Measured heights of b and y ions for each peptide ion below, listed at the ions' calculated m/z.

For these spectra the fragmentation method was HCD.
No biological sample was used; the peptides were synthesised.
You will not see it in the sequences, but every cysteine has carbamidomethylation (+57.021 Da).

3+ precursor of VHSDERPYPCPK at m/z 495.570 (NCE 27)
147.113	20	y1
237.135	300	b2
244.166	90	y2
324.167	20	b3
362.672	30	b6^2
439.194	120	b4
459.237	40	y7^2
492.730	20	b8^2
501.249	30	y4
523.758	639	y8^2
581.271	40	y9^2
621.272	50	b10^2
624.788	999	y10^2
693.317	140	y11^2
761.365	30	y6

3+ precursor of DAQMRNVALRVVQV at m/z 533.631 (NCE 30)
118.086	257	y1
187.071	200	b2
246.145	86	y2
358.661	86	b6^2
408.195	114	b7^2
577.362	200	y10^2
602.271	86	b5
627.840	285	b11^2
642.882	228	y11^2
677.375	913	b12^2
706.911	228	y12^2
713.467	200	y6
716.314	257	b6
741.404	999	b13^2
784.504	428	y7
815.383	114	b7
883.572	114	y8

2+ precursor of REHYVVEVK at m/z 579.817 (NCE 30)
147.113	430	y1
246.181	500	y2
286.151	20	b2
293.640	70	b4^2
343.174	240	b5^2
375.224	80	y3
392.709	210	b6^2
423.210	40	b3
457.230	729	b7^2
474.292	90	y4
506.764	60	b8^2
586.273	110	b4
685.342	250	b5
784.410	220	b6
913.453	999	b7
1012.521	250	b8

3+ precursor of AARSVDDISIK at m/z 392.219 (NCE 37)
143.081	116	b2
147.113	999	y1
193.611	23	b4^2
260.197	314	y2
299.183	302	b3
347.229	697	y3
386.215	197	b4
458.230	105	b9^2
460.313	197	y4
485.283	174	b5
575.340	116	y5
600.310	360	b6
690.367	81	y6
715.337	697	b7

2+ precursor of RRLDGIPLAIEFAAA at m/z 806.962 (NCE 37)
161.092	80	y2
404.743	70	b7^2
461.285	250	b8^2
496.804	529	b9^2
541.320	220	b4
553.346	250	b10^2
617.867	999	b11^2
691.401	240	b12^2
711.426	60	b6
726.920	180	b13^2
762.438	80	b14^2
992.600	80	b9
1234.727	50	b11

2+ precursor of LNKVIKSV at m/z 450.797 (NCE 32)
118.086	300	y1
205.118	869	y2
228.134	490	b2
333.213	999	y3
337.234	300	y6^2
348.742	50	b6^2
356.229	300	b3
392.258	230	b7^2
394.255	629	y7^2
446.297	649	y4
455.298	989	b4
545.366	509	y5
568.382	330	b5
673.461	639	y6
696.477	60	b6
783.509	40	b7
787.504	240	y7